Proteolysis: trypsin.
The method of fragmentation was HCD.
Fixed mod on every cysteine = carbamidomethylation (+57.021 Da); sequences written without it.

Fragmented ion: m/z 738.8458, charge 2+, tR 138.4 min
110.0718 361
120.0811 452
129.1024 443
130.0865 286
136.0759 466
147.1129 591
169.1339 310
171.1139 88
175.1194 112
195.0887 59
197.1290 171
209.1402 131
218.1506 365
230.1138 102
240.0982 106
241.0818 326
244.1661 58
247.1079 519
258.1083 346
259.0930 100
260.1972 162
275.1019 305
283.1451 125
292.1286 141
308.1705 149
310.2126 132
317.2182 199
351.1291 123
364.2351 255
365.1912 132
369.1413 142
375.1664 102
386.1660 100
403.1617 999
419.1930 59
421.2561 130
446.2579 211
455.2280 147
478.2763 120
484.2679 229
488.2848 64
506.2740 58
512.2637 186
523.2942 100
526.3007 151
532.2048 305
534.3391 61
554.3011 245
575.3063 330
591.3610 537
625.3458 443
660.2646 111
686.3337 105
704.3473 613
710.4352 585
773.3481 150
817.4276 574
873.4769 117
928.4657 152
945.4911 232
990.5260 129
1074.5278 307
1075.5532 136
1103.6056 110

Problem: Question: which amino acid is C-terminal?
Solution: Lysine (K)

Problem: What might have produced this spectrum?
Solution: [Gln->pyro-Glu]-QYQEQLEEEVAK [99%]

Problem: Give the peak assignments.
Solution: {"147.1129": "y1", "218.1506": "y2", "317.2182": "y3", "446.2579": "y4", "575.3063": "y5", "704.3473": "y6", "817.4276": "y7", "945.4911": "y8", "1074.5278": "y9", "275.1019": "b2", "403.1617": "b3", "532.2048": "b4", "660.2646": "b5", "773.3481": "b6", "129.1024": "y1-H2O", "130.0865": "y1-NH3", "686.3337": "y6-H2O", "928.4657": "y8-NH3", "247.1079": "a2", "375.1664": "a3", "171.1139": "int. VA", "230.1138": "int. QE-CO", "240.0982": "int. QE-H2O", "241.0818": "int. EE-H2O", "258.1083": "int. QE", "259.0930": "int. EE", "292.1286": "int. YQ", "386.1660": "int. QEQ", "136.0759": "Y immonium"}